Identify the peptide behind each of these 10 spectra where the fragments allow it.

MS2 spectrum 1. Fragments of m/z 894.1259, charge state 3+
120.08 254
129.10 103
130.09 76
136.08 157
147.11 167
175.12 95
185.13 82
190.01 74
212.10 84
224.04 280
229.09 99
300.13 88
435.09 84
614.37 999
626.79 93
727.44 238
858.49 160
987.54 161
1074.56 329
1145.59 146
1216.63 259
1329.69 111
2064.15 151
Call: GIAHAGFNGNNQAVIAASEMLPTQLR
Conf.: very likely, 90%
Molecular formula: C115H186N36O36S
Error: +0.3 ppm
Explained intensity: 68%
Bond coverage: 9 of 25
Observed mass: 2679.356 Da
Residues whose order the peaks leave open: G1-A13, V14-I15, P22-L25
Peak annotations: 614.37: y5, 1074.56: y9, 1216.63: y11, 120.08: Imm-F, 727.44: y6, 987.54: y8, 858.49: y7, 1145.59: y10, 229.09: internal-NN, 175.12: y1, 626.79: b13 2+, 185.13: internal-IA

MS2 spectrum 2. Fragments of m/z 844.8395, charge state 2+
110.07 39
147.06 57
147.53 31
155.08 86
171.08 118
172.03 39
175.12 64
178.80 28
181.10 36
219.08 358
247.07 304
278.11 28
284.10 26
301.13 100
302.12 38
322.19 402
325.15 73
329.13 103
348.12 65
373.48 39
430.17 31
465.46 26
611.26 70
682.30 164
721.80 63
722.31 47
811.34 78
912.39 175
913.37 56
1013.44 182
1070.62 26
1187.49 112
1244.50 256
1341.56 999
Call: DMTPGC[+71.0371]TTEAC[+71.0371]DFR
Conf.: very likely, 90%
Observed mass: 1687.664 Da
Peak annotations: 1341.56: y11, 322.19: y2, 219.08: a2, 247.07: b2, 1244.50: y10, 1013.44: y8, 912.39: y7, 682.30: y5, 1187.49: y9, 329.13: internal-PGC[+71.0371], 155.08: internal-PG, 811.34: y6, 611.26: y4, 348.12: b3, 175.12: y1

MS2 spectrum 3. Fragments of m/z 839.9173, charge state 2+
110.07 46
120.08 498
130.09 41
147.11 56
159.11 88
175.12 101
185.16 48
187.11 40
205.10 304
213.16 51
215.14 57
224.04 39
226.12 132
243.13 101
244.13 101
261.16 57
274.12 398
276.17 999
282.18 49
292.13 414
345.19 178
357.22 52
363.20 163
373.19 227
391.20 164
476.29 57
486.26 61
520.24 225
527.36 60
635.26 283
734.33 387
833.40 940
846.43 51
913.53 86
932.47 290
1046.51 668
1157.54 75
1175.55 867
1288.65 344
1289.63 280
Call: FGSVLENVVVDEDTR
Conf.: near certain, 99%
Molecular formula: C72H115N19O27
Error: -0.6 ppm
Explained intensity: 88%
Bond coverage: 13 of 14
Observed mass: 1677.820 Da
Residues whose order the peaks leave open: F1-G2
Peak annotations: 276.17: y2, 833.40: y7, 1175.55: y10, 1046.51: y9, 120.08: Imm-F, 292.13: b3, 274.12: b3-H2O, 734.33: y6, 1288.65: b12, 205.10: b2, 932.47: y8, 635.26: y5, 373.19: b4-H2O, 520.24: y4, 391.20: b4, 363.20: a4, 226.12: internal-GSV-H2O, 243.13: internal-LE, 175.12: y1, 244.13: internal-GSV, 159.11: internal-SV-CO, 1157.54: y10-H2O, 215.14: internal-LE-CO, 846.43: b8, 213.16: internal-VL, 185.16: internal-VL-CO, 187.11: internal-SV

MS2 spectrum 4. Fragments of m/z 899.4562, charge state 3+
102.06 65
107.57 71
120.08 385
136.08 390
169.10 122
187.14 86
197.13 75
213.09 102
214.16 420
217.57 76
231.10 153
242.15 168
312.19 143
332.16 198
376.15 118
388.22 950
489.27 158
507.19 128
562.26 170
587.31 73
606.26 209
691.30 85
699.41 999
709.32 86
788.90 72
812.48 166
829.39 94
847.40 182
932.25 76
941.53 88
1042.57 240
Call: QLPDYMVPAYFTEVTEIPLTPSGK
Conf.: very likely, 90%
Molecular formula: C125H190N26O38S
Error: +0.5 ppm
Explained intensity: 87%
Bond coverage: 8 of 23
Observed mass: 2695.347 Da
Residues whose order the peaks leave open: Q1-L2, P3-V7, P8-V14, P18-L19, P21-K24
Peak annotations: 699.41: y7, 388.22: y4, 214.16: a2, 136.08: Imm-Y, 120.08: Imm-F, 1042.57: y10, 606.26: internal-PDYMV, 332.16: internal-PAY, 847.40: b7, 242.15: b2, 812.48: y8, 489.27: y5, 231.10: internal-TE, 312.19: internal-PLT, 169.10: internal-PA, 376.15: internal-PDY, 213.09: internal-PD, 829.39: b7-H2O, 941.53: y9, 709.32: internal-PAYFTE, 197.13: internal-VP, 102.06: Imm-E

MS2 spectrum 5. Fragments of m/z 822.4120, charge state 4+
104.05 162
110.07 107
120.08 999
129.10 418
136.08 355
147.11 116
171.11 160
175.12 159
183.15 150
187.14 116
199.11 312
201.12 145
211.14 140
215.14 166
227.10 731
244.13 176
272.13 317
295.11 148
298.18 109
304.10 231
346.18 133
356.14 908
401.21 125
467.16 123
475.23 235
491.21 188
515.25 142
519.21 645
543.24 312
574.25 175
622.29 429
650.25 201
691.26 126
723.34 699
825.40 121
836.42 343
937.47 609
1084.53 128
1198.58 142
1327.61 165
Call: DGVDGVVSSTKPLSYGGNIIENFTLTFENGR
Conf.: very likely, 90%
Molecular formula: C144H224N38O50
Error: +1.1 ppm
Explained intensity: 55%
Bond coverage: 12 of 30
Observed mass: 3285.619 Da
Residues whose order the peaks leave open: D1-V3, D4-V6, V7-I20, N29-G30
Peak annotations: 120.08: Imm-F, 723.34: y6, 937.47: y8, 622.29: y5, 136.08: Imm-Y, 836.42: y7, 272.13: b3, 543.24: b6, 475.23: y4, 244.13: a3, 215.14: internal-TL, 1327.61: y11, 175.12: y1, 183.15: internal-PL-CO, 201.12: internal-LS, 515.25: a6, 1198.58: y10, 211.14: internal-PL, 346.18: y3, 1084.53: y9, 187.14: internal-TL-CO, 298.18: internal-PLS

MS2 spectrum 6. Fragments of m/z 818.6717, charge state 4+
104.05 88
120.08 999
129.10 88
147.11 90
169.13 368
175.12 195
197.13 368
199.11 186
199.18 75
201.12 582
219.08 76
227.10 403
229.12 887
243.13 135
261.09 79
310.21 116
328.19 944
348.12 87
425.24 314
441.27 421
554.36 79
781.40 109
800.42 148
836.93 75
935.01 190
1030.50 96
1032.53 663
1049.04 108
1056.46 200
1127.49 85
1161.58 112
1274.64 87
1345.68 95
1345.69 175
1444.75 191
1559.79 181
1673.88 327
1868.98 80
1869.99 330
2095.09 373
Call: DLVILESMEFPEPVIDVAIEP(+15.99)KSKADQDK
Conf.: near certain, 99%
Molecular formula: C145H235N33O50S
Error: -0.1 ppm
Explained intensity: 84%
Bond coverage: 15 of 28
Observed mass: 3270.658 Da
Residues whose order the peaks leave open: D1-L2, E6-E9, P13-V14, A18-I19, P21-D28
Peak annotations: 120.08: Imm-F, 328.19: b3, 229.12: b2, 1032.53: y9, 201.12: a2, 441.27: b4, 227.10: internal-PE, 2095.09: y19, 169.13: internal-PV-CO, 197.13: internal-PV, 425.24: internal-PVID, 1444.75: y13, 935.01: y17 2+, 199.11: internal-PE-CO, 1559.79: y14, 1345.69: y12, 243.13: internal-LE, 310.21: internal-PVI, 1161.58: y10, 1030.50: b9, 147.11: y1, 129.10: y1-H2O, 104.05: Imm-M, 1274.64: b11, 348.12: internal-ESM, 1868.98: y17, 554.36: b5, 261.09: internal-ME, 219.08: internal-SM, 836.93: y15 2+

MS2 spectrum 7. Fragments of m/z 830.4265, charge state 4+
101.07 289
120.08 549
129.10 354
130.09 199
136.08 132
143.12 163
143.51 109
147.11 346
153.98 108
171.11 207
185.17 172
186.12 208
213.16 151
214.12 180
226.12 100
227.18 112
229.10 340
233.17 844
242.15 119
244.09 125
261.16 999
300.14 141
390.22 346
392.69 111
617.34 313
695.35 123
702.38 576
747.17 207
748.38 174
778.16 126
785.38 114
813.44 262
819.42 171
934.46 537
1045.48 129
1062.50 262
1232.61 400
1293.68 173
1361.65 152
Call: IFLAGDAAHIHFPAGGQGLNVGLQDAMNLGWK
Conf.: very likely, 90%
Molecular formula: C151H228N42O41S
Error: +0.0 ppm
Explained intensity: 71%
Bond coverage: 10 of 31
Observed mass: 3317.677 Da
Residues whose order the peaks leave open: I1-F2, L3-D6, A7-F12, P13-V21, G22-L23, M27-L29, G30-W31
Peak annotations: 261.16: b2, 233.17: a2, 120.08: Imm-F, 934.46: y8, 1232.61: y11, 129.10: y1-H2O, 147.11: y1, 390.22: y3, 617.34: b6, 101.07: Imm-Q, 1062.50: y9, 186.12: internal-NV-CO, 171.11: internal-GL, 130.09: y1-NH3, 214.12: internal-NV, 748.38: y6, 1293.68: b12, 819.42: y7, 143.12: internal-GL-CO, 1045.48: y9-NH3, 244.09: internal-QD, 242.15: internal-LQ, 226.12: internal-PAG

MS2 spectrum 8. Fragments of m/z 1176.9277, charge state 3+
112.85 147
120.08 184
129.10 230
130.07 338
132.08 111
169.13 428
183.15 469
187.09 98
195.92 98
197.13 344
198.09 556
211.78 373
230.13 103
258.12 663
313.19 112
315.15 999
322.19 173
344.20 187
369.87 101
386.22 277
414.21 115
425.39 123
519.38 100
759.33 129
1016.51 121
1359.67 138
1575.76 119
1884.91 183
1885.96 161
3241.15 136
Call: AWGVPIPVFYAENGEPIITDETIEHVSELFR
Conf.: toss-up, 60%
Observed mass: 3527.761 Da
Peak annotations: 315.15: b3, 258.12: b2, 386.22: a4, 344.20: internal-PVF, 120.08: Imm-F, 322.19: y2, 1359.67: y11, 1016.51: y8, 1575.76: y13, 414.21: b4, 230.13: a2

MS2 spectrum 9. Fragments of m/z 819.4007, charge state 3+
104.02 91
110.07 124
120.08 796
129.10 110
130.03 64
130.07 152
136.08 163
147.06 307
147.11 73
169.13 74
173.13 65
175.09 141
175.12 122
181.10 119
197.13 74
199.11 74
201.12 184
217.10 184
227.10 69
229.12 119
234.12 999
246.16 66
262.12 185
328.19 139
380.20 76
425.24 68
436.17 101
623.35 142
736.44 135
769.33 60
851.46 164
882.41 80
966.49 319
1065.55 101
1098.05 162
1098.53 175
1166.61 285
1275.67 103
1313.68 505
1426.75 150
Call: NFC[+71.0371]SQLEHIFTVDDLTYLAR
Conf.: very likely, 90%
Observed mass: 2455.180 Da
Peak annotations: 234.12: a2, 120.08: Imm-F, 1313.68: y11, 966.49: y8, 1166.61: y10, 262.12: b2, 201.12: internal-TV, 851.46: y7, 136.08: Imm-Y, 1098.05: y18 2+, 1426.75: y12, 623.35: y5, 736.44: y6, 110.07: Imm-H, 175.12: y1, 229.12: internal-DL, 436.17: b3, 1065.55: y9, 380.20: internal-LEH, 246.16: y2, 173.13: internal-TV-CO

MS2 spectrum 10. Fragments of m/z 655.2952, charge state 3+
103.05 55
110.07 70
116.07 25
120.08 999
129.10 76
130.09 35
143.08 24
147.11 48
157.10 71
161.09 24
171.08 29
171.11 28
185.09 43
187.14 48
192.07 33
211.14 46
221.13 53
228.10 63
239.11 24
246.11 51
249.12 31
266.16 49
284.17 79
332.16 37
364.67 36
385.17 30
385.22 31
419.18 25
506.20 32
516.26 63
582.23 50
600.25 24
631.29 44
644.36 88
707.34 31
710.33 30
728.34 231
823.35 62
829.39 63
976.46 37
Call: SPFC[+71.0371]SFTFFTPDMTHK
Conf.: very likely, 90%
Observed mass: 1962.864 Da
Peak annotations: 120.08: Imm-F, 728.34: y6, 284.17: y2, 129.10: y1-H2O, 157.10: a2, 110.07: Imm-H, 516.26: y4, 829.39: y7, 823.35: b7-H2O, 221.13: internal-FT-CO, 582.23: internal-PDMTH, 266.16: y2-H2O, 147.11: y1, 631.29: y5, 185.09: b2, 976.46: y8, 332.16: b3, 364.67: y6 2+, 130.09: y1-NH3, 506.20: b4, 249.12: internal-FT, 385.22: y3, 710.33: y6-H2O, 419.18: internal-PFC[+71.0371], 239.11: internal-TH

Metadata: The sample originates from Bacillus subtilis subsp. subtilis str. 168. Digested with trypsin. These spectra were measured on Q Exactive.